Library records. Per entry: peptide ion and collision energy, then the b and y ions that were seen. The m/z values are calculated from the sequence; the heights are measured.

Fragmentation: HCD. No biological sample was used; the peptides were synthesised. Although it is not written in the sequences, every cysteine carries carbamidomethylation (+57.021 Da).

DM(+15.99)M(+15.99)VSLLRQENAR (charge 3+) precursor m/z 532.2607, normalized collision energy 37
175.119:13 <y1>
246.156:2 <y2>
263.070:21 <b2>
360.199:8 <y3>
387.204:7 <y6^2+>
410.105:7 <b3>
443.746:11 <y7^2+>
489.242:4 <y4>
500.288:18 <y8^2+>
509.173:1 <b4>
543.804:100 <y9^2+>
593.339:80 <y10^2+>
617.300:9 <y5>
618.292:2 <b10^2+>
666.856:21 <y11^2+>

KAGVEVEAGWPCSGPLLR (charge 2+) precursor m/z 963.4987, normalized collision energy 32
175.119:17 <y1>
200.139:5 <b2>
257.161:5 <b3>
288.203:7 <y2>
356.229:13 <b4>
485.272:17 <b5>
498.340:4 <y4>
555.361:7 <y5>
584.340:14 <b6>
642.393:5 <y6>
713.383:13 <b7>
784.420:13 <b8>
802.424:5 <y7>
899.477:100 <y8>
1027.521:18 <b10>
1085.556:19 <y9>
1142.578:48 <y10>
1213.615:43 <y11>
1342.657:44 <y12>
1441.726:26 <y13>
1570.768:26 <y14>
1726.858:8 <y16>
1797.895:7 <y17>

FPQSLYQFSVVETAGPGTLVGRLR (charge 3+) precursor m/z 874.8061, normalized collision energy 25
175.119:11 <y1>
245.128:26 <b2>
373.187:21 <b3>
460.219:17 <b4>
573.303:19 <b5>
599.357:8 <y12^2+>
713.412:9 <y14^2+>
736.366:12 <b6>
806.462:30 <y16^2+>
879.997:47 <y17^2+>
944.026:41 <y18^2+>
1025.558:100 <y19^2+>
1082.100:37 <y20^2+>
1125.616:66 <y21^2+>
1189.645:56 <y22^2+>